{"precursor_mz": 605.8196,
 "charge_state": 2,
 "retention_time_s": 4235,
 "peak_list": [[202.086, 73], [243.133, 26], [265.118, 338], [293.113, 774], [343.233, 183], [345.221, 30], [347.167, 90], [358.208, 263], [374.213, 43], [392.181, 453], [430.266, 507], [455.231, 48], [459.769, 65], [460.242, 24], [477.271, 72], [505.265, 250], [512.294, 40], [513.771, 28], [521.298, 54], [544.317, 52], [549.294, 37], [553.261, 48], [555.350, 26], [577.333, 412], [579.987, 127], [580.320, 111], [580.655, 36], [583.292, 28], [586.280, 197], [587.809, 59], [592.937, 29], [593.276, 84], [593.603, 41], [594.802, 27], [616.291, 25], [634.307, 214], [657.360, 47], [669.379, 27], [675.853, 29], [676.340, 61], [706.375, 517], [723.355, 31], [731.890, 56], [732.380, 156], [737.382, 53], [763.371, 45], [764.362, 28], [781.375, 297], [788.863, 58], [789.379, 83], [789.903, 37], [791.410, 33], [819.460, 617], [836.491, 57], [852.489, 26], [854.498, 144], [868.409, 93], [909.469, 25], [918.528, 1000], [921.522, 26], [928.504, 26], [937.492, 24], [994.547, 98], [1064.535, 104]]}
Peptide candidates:
  YEVLEFSPVK - 0.99
Mods: none
Error: -2.9 ppm
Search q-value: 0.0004
Observed mass: 1209.625 Da
Peak identities: internal-LE 243.133; a2 265.118; b2 293.113; y3 343.233; b3 392.181; y4 430.266; y8^2+ 459.769; a4 477.271; b4 505.265; y5 577.333; b5-H2O 616.291; b5 634.307; y6 706.375; b6-H2O 763.371; b6 781.375; y7 819.460; b7 868.409; y8 918.528; b9 1064.535

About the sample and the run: Protein digestion was performed with trypsin. The mass spectrometer used was LTQ Orbitrap Velos, with CID as the fragmentation method.